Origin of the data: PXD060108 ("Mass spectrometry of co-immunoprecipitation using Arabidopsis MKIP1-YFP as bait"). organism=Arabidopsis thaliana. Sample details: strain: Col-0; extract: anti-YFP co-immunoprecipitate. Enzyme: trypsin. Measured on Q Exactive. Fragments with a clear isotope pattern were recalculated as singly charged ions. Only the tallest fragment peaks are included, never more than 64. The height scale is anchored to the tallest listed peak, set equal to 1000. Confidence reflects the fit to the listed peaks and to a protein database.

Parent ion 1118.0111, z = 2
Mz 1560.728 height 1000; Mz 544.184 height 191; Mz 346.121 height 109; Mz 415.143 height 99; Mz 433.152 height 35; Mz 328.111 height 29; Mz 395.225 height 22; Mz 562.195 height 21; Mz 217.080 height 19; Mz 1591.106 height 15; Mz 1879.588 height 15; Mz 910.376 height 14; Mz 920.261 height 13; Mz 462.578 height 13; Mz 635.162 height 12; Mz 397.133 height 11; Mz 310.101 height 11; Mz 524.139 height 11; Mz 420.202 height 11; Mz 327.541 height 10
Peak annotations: b2 (217.080) | b3-H2O (328.111) | b3 (346.121) | PPLS internal (395.225) | b4-H2O (415.143) | y4 (420.202) | b4 (433.152) | b5-H2O (544.184) | b5 (562.195) | y16 (1560.728)
Peptide matches: {"[Acetyl]-SSESEIPPLSSSTAAAEESGEK": "90%"}
Molecular formula: C91H147N23O42 | Calculated monoisotopic mass: 2234.0074 Da | Cleavages seen: 6 of 21 | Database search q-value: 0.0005 | From protein: Aspartate--tRNA ligase 2, cytoplasmic (IBI1, Q9M084) | Protein positions: 2-23 | Observed mass: 2234.008 Da | Order taken from the database: S1-S2, P7-E18, S19-K22